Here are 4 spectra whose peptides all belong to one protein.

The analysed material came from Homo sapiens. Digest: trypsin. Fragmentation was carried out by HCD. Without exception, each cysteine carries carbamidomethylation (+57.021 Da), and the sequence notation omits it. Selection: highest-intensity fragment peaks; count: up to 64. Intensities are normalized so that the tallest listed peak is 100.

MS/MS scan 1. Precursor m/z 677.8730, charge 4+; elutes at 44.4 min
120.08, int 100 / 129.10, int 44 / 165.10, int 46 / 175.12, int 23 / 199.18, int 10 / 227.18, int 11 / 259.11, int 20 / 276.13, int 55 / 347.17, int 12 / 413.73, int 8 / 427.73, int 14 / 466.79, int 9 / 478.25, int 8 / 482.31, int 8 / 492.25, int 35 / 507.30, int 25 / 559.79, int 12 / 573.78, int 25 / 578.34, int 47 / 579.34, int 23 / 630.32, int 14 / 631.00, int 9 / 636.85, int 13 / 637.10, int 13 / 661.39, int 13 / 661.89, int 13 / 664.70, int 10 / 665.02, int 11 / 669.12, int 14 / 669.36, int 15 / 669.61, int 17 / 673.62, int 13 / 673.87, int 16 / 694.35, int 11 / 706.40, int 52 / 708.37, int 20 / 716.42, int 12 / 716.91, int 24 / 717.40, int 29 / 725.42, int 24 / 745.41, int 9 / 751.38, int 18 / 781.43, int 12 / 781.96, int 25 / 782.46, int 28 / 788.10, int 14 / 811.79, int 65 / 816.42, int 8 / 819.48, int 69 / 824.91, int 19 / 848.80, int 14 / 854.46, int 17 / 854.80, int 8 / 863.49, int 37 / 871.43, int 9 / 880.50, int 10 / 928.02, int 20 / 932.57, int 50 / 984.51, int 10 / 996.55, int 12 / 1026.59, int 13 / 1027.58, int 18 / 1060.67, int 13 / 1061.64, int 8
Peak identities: 175.12 is y1 +R, 507.30 is y4 +GFK, 578.34 is y5 +A, 706.40 is y6 +Q, 819.48 is y7 +L, 932.57 is y8 +I, 466.79 is y8²⁺, 1060.67 is y9 +K, 661.39 is y11²⁺ +NF, 725.42 is y12²⁺ +Q, 781.96 is y13²⁺ +I, 863.49 is y14²⁺ +Y, 928.02 is y15²⁺ +E, 996.55 is y16²⁺ +H, 664.70 is y16³⁺, 745.41 is y18³⁺ +LE, 788.10 is y19³⁺ +K, 811.79 is y20³⁺ +A, 276.13 is b2 +FQ, 347.17 is b3 +A, 854.46 is b7, 427.73 is b7²⁺, 492.25 is b8²⁺ +E, 573.78 is b9²⁺ +Y, 630.32 is b10²⁺ +I, 694.35 is b11²⁺ +Q, 751.38 is b12²⁺ +N, 824.91 is b13²⁺ +F, 716.91 is y12-NH3²⁺, 259.11 is b2-NH3, 673.62 is prec-NH3⁴⁺, 199.18 is int. IL-CO, 227.18 is int. IL, 120.08 is Imm-F, 661.89 is y11²⁺ iso1, 673.87 is prec-NH3⁴⁺ iso1, 782.46 is y13²⁺ iso1
Proposed sequence: FQAKLEHEYIQNFKILQAGFKR
Est. probability: 99%

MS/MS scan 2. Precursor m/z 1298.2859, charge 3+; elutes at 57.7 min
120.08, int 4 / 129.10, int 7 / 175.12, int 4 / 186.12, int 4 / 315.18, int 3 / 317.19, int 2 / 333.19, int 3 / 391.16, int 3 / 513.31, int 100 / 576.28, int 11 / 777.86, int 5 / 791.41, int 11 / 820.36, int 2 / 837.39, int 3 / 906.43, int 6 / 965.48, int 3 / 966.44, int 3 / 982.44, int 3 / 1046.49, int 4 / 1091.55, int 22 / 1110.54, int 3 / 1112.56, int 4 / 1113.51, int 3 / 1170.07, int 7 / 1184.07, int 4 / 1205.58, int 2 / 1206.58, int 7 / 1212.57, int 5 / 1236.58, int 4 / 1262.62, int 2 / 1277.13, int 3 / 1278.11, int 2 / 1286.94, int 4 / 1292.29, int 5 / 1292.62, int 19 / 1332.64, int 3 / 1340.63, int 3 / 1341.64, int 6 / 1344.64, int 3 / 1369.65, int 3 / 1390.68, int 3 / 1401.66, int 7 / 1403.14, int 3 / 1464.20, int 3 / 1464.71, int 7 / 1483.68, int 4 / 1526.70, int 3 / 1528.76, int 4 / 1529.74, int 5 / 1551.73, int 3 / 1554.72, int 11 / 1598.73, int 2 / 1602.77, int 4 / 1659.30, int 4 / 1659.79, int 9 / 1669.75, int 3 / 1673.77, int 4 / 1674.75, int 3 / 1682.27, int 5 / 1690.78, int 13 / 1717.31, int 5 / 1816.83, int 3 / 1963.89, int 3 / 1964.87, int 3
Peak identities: 175.12 is y1 +R, 317.19 is y3 +AA, 513.31 is y5 +PV, 791.41 is y7 +YD, 906.43 is y8 +D, 1091.55 is y10 +GK, 1206.58 is y11 +D, 1369.65 is y12 +Y, 1483.68 is y13 +N, 1554.72 is y14 +A, 777.86 is y14²⁺, 1669.75 is y15 +D, 1816.83 is y16 +F, 1963.89 is y17 +F, 982.44 is y17²⁺, 1046.49 is y18²⁺ +K, 1110.54 is y19²⁺ +K, 1184.07 is y20²⁺ +F, 1277.13 is y21²⁺ +W, 1390.68 is y23²⁺ +VQ, 1464.20 is y24²⁺ +F, 1659.30 is y27²⁺ +NFE, 1236.58 is y30³⁺ +FQD, 186.12 is b2 +GK, 333.19 is b3 +F, 576.28 is b5 +QD, 837.39 is b7 +NF, 966.44 is b8 +E, 1113.51 is b9 +F, 1212.57 is b10 +V, 1340.63 is b11 +Q, 1526.70 is b12 +W, 1673.77 is b13 +F, 965.48 is b15²⁺ +KK, 1112.56 is b17²⁺ +FF, 1170.07 is b18²⁺ +D, 1205.58 is b19²⁺ +A, 1262.62 is b20²⁺ +N, 1401.66 is b22²⁺ +YD, 1551.73 is b25²⁺ +GKD, 1690.78 is b27²⁺ +YD, 1332.64 is y22-NH3²⁺, 315.18 is b3-H2O, 820.36 is b7-NH3, 1682.27 is b27-NH3²⁺, 1292.29 is prec-H2O³⁺, 1292.62 is prec-NH3³⁺, 391.16 is int. FQD, 120.08 is Imm-F, 1464.71 is y24²⁺ iso1, 1659.79 is y27²⁺ iso1
Proposed sequence: GKFQDNFEFVQWFKKFFDANYDGKDYDPVAAR
Est. probability: 99%

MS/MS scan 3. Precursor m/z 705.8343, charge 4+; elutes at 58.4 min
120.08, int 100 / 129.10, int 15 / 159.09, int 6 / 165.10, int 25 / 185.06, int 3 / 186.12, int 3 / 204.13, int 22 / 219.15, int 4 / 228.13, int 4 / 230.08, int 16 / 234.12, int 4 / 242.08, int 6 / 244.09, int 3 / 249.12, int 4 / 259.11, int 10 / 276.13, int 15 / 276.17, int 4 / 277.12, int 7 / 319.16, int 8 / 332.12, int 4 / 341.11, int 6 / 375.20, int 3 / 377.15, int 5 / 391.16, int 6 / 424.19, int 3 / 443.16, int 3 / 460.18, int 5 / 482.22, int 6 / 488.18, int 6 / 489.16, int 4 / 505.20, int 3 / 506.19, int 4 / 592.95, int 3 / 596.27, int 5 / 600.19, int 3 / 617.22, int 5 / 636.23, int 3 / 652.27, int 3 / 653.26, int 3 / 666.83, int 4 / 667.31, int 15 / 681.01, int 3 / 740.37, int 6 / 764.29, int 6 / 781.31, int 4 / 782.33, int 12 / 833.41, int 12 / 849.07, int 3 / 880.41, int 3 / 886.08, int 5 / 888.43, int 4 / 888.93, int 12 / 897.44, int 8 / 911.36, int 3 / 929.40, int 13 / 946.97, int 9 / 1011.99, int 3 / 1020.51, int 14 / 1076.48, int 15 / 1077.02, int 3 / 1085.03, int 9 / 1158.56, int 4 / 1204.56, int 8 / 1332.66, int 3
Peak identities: 204.13 is y2 +GK, 319.16 is y3 +D, 482.22 is y4 +Y, 596.27 is y5 +N, 667.31 is y6 +A, 782.33 is y7 +D, 929.40 is y8 +F, 1076.48 is y9 +F, 1204.56 is y10 +K, 1332.66 is y11 +K, 666.83 is y11²⁺, 740.37 is y12²⁺ +F, 833.41 is y13²⁺ +W, 897.44 is y14²⁺ +Q, 946.97 is y15²⁺ +V, 1020.51 is y16²⁺ +F, 1085.03 is y17²⁺ +E, 1158.56 is y18²⁺ +F, 849.07 is y20³⁺ +DN, 276.13 is b2 +FQ, 391.16 is b3 +D, 505.20 is b4 +N, 652.27 is b5 +F, 781.31 is b6 +E, 129.10 is y1-H2O, 186.12 is y2-H2O, 888.43 is y14-H2O²⁺, 888.93 is y14-NH3²⁺, 1011.99 is y16-NH3²⁺, 259.11 is b2-NH3, 488.18 is b4-NH3, 764.29 is b6-NH3, 911.36 is b7-NH3, 228.13 is int. VQ, 230.08 is int. DN, 244.09 is int. QD, 249.12 is int. FE-CO, 276.17 is int. FK, 277.12 is int. FE, 375.20 is int. FVQ, 377.15 is int. DNF, 424.19 is int. FEF, 506.19 is int. DNFE, 120.08 is Imm-F, 159.09 is Imm-W
Proposed sequence: FQDNFEFVQWFKKFFDANYDGK
Est. probability: 99%

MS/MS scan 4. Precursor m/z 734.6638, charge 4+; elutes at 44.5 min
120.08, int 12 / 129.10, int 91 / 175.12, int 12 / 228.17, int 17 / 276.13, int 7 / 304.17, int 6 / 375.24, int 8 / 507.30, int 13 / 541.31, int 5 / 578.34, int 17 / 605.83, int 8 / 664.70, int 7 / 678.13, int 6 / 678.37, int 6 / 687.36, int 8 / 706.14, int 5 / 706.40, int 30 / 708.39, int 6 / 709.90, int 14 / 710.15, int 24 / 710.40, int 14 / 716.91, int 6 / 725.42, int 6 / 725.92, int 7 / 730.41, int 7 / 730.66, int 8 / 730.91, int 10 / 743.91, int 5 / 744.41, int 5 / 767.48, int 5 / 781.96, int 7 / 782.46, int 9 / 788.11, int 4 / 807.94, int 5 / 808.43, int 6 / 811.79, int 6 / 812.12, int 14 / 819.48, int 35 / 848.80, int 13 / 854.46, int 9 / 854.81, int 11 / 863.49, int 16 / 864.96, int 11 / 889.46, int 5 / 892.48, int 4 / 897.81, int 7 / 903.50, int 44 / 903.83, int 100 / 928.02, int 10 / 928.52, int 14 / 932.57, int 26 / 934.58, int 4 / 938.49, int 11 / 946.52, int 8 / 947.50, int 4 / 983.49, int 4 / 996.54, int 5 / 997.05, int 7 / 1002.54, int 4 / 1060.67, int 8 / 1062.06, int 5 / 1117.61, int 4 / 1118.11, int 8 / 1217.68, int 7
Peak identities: 175.12 is y1 +R, 507.30 is y4 +GFK, 578.34 is y5 +A, 706.40 is y6 +Q, 819.48 is y7 +L, 932.57 is y8 +I, 1060.67 is y9 +K, 725.42 is y12²⁺ +QNF, 781.96 is y13²⁺ +I, 863.49 is y14²⁺ +Y, 928.02 is y15²⁺ +E, 996.54 is y16²⁺ +H, 664.70 is y16³⁺, 1117.61 is y18²⁺ +LE, 788.11 is y19³⁺ +K, 811.79 is y20³⁺ +A, 903.50 is y22³⁺ +FQ, 709.90 is y23⁴⁺ +K, 228.17 is b2 +VK, 375.24 is b3 +F, 541.31 is b9²⁺, 605.83 is b10²⁺ +E, 687.36 is b11²⁺ +Y, 743.91 is b12²⁺ +I, 807.94 is b13²⁺ +Q, 864.96 is b14²⁺ +N, 938.49 is b15²⁺ +F, 1002.54 is b16²⁺ +K, 716.91 is y12-NH3²⁺, 730.41 is prec-NH3⁴⁺, 276.13 is int. FQ, 120.08 is Imm-F, 710.15 is y23⁴⁺ iso1, 710.40 is y23⁴⁺ iso2, 725.92 is y12²⁺ iso1, 730.66 is prec-NH3⁴⁺ iso1, 730.91 is prec-NH3⁴⁺ iso2, 744.41 is b12²⁺ iso1, 782.46 is y13²⁺ iso1, 808.43 is b13²⁺ iso1, 812.12 is y20³⁺ iso1, 903.83 is y22³⁺ iso1, 928.52 is y15²⁺ iso1, 997.05 is y16²⁺ iso1, 1118.11 is y18²⁺ iso1
Proposed sequence: VKFQAKLEHEYIQNFKILQAGFKR
Est. probability: 99%

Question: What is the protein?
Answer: Microtubule-associated protein RP/EB family member 1 (MAPRE1, Q15691).

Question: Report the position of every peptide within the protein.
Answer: VKFQAKLEHEYIQNFKILQAGFKR (61-84), FQAKLEHEYIQNFKILQAGFKR (63-84), GKFQDNFEFVQWFKKFFDANYDGKDYDPVAAR (99-130), FQDNFEFVQWFKKFFDANYDGK (101-122).

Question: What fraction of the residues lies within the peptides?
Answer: 56 of 268 residues; coverage 21%.